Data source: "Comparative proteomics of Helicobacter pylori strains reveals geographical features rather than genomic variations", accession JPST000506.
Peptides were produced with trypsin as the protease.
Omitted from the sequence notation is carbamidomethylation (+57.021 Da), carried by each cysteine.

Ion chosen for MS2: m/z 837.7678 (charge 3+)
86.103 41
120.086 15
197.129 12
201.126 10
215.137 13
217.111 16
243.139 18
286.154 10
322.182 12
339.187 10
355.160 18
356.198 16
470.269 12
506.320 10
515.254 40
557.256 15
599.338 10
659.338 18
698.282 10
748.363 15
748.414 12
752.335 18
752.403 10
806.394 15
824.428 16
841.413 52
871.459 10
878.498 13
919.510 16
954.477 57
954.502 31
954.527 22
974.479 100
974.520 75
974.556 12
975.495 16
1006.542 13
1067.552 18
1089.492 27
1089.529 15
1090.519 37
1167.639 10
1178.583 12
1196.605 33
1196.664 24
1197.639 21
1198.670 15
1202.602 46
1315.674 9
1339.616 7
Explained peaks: 322.182: y2 +FR, 748.414: y6, 974.520: y8 +PE, 1089.529: y9 +D, 1202.602: y10 +L, 1315.674: y11 +I, 871.459: y15++, 515.254: b5, 841.413: b9, 954.502: b10 +L, 1196.605: b12 +LE, 355.160: int PEQ
Peptide: SVRGDPASALLEILDPEQNIAFR - 90%
Mods: none; Elemental formula: C110H179N31O36; Precursor error: -12.5 ppm; Matched intensity: 33%; Protein: Lon protease (lon, Q9ZJL3); Position in protein: 442-464; Neutral mass: 2510.282 Da